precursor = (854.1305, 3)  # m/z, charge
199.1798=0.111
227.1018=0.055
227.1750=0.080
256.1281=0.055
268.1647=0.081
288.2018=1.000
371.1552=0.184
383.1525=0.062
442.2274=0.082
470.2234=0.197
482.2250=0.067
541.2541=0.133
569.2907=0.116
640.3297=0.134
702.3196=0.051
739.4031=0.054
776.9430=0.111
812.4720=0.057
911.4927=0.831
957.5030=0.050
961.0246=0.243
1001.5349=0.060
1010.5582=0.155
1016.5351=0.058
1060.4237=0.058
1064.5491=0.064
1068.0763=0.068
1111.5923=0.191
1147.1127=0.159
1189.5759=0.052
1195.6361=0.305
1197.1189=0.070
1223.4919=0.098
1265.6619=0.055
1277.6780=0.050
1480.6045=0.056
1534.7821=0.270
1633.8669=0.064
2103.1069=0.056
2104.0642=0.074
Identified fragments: 288.2018 y2+, 812.4720 y7+, 776.9430 y15++, 911.4927 y18++, 961.0246 y19++, 1010.5582 y20++, 1068.0763 y21++, 1111.5923 y22++, 1147.1127 y23++, 1195.6361 y24++, 268.1647 b2+, 541.2541 b5+, 640.3297 b6+, 739.4031 b7+, 1633.8669 b17+, 256.1281 int PAS, 371.1552 int PASD, 470.2234 int PASDV, 569.2907 int PASDVV
Rank 1: [Carbamidomethyl]-IPASDVVPGDVVVLGTGDRVPGDIR
Chance of being right: 40%

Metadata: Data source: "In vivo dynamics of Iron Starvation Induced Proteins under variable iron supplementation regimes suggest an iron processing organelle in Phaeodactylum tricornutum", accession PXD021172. Species: Phaeodactylum tricornutum. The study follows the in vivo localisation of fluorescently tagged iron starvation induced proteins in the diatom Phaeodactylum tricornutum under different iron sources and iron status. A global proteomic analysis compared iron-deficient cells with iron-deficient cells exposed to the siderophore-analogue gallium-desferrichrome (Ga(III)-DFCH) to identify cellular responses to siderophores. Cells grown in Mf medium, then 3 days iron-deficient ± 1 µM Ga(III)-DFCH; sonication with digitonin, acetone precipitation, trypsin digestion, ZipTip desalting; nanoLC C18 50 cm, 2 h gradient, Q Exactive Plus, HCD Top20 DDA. Digestion: trypsin. MS/MS acquired on Q Exactive Plus.